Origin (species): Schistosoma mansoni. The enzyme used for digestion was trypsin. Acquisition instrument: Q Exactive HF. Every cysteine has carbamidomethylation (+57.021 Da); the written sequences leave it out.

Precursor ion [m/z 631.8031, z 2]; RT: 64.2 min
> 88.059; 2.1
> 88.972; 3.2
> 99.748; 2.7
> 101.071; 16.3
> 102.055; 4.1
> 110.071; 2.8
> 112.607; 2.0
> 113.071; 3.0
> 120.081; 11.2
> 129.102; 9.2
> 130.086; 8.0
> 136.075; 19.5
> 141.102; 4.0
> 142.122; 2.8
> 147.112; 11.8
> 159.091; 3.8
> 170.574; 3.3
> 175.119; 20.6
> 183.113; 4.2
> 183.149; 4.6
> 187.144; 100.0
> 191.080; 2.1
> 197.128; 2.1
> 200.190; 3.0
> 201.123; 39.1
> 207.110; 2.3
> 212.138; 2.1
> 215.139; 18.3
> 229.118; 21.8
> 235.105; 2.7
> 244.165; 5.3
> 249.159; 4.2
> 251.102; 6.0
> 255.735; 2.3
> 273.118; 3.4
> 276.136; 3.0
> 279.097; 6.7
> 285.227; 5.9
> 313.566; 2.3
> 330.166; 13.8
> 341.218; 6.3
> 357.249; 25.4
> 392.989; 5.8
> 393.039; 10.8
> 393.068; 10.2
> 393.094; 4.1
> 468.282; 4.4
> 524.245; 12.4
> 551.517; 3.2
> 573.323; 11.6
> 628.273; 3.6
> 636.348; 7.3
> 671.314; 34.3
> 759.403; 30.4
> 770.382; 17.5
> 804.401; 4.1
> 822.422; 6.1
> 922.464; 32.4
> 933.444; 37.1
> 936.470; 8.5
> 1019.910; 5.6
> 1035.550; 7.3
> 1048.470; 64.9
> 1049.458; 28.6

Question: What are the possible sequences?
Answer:
  TIDYVFSFDR | 99%

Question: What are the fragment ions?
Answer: immonium F = 120.081; immonium Y = 136.075; y1 = 175.119; a2 = 187.144; b2-H2O = 197.128; b2 = 215.139; internal FS = 235.105; internal DY-CO = 251.102; y2-NH3 = 273.118; internal DY = 279.097; b3 = 330.166; y4 = 524.245; y5 = 671.314; y6 = 770.382; y7 = 933.444; y8 = 1048.470
Probably co-isolated: DIIYWSEPIK (2+), giving y1 = 147.112; b2 = 229.118; y3 = 357.249; y5 = 573.323; y6 = 759.403; y7 = 922.464; y8 = 1035.550